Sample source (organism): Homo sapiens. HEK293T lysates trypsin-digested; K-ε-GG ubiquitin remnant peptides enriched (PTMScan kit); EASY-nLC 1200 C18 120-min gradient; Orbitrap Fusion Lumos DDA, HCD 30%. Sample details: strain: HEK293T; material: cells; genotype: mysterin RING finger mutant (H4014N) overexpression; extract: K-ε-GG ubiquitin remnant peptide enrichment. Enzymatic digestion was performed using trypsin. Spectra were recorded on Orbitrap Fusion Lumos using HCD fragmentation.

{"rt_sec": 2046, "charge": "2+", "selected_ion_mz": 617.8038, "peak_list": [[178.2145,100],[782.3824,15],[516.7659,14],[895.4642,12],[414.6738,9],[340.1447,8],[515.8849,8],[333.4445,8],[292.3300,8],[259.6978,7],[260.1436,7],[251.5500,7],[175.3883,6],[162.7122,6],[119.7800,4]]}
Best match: MAHISK[+114.0429]YDR
How sure: 90%
Lower-ranked matches: none close
Formula: C52H83N17O16S; Monoisotopic mass: 1233.5924 Da; Explained intensity: 23%; Bond coverage: 3 of 8; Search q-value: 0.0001; From protein: DNA mismatch repair protein Msh6 (MSH6, P52701); Position in protein: 499-507; Organism: Homo sapiens; Observed mass: 1233.593 Da; Order not fixed by the main ion series: M1-A2, I4-K6, Y7-R9
Marked peaks:
- b(6), 782.3824
- y(7)++, 516.7659
- y(6), 895.4642
- b(3), 340.1447